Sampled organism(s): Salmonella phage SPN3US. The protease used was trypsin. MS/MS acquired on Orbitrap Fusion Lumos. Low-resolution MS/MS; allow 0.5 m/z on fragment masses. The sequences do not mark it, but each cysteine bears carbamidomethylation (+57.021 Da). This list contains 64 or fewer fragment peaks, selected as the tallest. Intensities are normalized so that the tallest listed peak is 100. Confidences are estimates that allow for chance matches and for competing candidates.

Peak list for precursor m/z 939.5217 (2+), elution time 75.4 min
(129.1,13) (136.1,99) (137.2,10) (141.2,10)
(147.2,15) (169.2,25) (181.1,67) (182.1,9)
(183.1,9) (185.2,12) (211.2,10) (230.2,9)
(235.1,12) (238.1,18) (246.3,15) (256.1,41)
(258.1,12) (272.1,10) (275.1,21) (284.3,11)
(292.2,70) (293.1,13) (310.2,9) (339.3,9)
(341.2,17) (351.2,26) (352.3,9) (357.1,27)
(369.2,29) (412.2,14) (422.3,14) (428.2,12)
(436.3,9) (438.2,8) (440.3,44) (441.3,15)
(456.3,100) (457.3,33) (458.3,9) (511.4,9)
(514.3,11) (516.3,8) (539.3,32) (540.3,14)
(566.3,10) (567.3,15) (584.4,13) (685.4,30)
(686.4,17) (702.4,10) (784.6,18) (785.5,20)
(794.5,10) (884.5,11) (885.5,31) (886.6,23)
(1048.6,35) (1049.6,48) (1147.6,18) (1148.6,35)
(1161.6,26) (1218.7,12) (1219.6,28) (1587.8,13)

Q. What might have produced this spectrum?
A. YQPASLAVYTVTQPIVK (99%)

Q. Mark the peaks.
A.
129.1 → y1-H2O
147.2 → y1
246.3 → y2
275.1 → b2-NH3
292.2 → b2
341.2 → y3-H2O
438.2 → y4-H2O
456.3 → y4
457.3 → y4 iso1
566.3 → y5-H2O
567.3 → y5-NH3
584.4 → y5
685.4 → y6
686.4 → y6 iso1
784.6 → y7
885.5 → y8
1048.6 → y9
1147.6 → y10
1218.7 → y11

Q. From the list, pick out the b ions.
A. b2.

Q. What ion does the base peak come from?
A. The signal at m/z 456.3 is annotated y4: the last 4 residues (PIVK), charge 1+.

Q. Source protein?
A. Uncharacterized protein (SPN3US_0160, G5DEQ3), residues 145 to 161.